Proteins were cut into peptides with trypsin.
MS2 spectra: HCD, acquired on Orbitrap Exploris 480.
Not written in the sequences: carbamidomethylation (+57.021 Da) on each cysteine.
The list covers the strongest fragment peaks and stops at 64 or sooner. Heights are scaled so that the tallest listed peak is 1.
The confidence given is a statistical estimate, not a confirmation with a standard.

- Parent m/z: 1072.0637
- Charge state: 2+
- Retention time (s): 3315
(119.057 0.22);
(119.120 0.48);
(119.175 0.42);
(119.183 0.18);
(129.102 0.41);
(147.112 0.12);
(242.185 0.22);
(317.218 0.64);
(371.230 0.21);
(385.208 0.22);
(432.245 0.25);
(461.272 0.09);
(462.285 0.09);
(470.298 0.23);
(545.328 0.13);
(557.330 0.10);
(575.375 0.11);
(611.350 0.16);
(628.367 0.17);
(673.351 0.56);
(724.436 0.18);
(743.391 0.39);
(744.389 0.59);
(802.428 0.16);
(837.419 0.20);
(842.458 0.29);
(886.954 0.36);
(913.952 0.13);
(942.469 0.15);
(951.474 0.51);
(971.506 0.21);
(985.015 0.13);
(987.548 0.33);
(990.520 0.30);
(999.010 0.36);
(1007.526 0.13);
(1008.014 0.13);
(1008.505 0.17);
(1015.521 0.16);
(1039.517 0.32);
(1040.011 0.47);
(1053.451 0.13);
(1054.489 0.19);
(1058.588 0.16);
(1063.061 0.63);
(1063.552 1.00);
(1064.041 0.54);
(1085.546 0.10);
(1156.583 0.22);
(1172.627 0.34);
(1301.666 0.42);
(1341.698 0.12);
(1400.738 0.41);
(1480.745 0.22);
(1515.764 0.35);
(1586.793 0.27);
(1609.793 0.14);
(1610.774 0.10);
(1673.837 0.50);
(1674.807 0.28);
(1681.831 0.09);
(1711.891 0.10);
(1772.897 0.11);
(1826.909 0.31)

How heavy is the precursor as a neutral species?
First m/z − 1.00728, then × 2: 2142.113 Da.

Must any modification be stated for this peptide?
Modifications to report: none.

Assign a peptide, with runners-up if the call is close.
LKEVSADVENAGKQEIDGLK
Probability: 0.99
Alternatives: none found

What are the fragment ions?
m/z 147.11: y1
m/z 317.22: y3
m/z 432.25: y4
m/z 545.33: y5
m/z 802.43: y7
m/z 987.55: y9
m/z 1058.59: y10
m/z 1172.63: y11
m/z 1301.67: y12
m/z 1400.74: y13
m/z 1515.76: y14
m/z 1586.79: y15
m/z 1673.84: y16
m/z 837.42: y16^2
m/z 1772.90: y17
m/z 886.95: y17^2
m/z 951.47: y18^2
m/z 1015.52: y19^2
m/z 242.19: b2
m/z 371.23: b3
m/z 470.30: b4
m/z 557.33: b5
m/z 628.37: b6
m/z 743.39: b7
m/z 842.46: b8
m/z 971.51: b9
m/z 1085.55: b10
m/z 1156.58: b11
m/z 1341.70: b13
m/z 1711.89: b16
m/z 1826.91: b17
m/z 913.95: b17^2
m/z 942.47: b18^2
m/z 999.01: b19^2
m/z 129.10: y1-H2O
m/z 1063.06: parent-H2O^2
m/z 1063.55: parent-NH3^2
Further peaks fit a co-eluting peptide: VSGM(+15.99)AAEGGNYVFVAPDKEGK [z=2] - y4 461.27, y6 673.35, y7 744.39, y9 990.52, y14 1480.75, y15 1609.79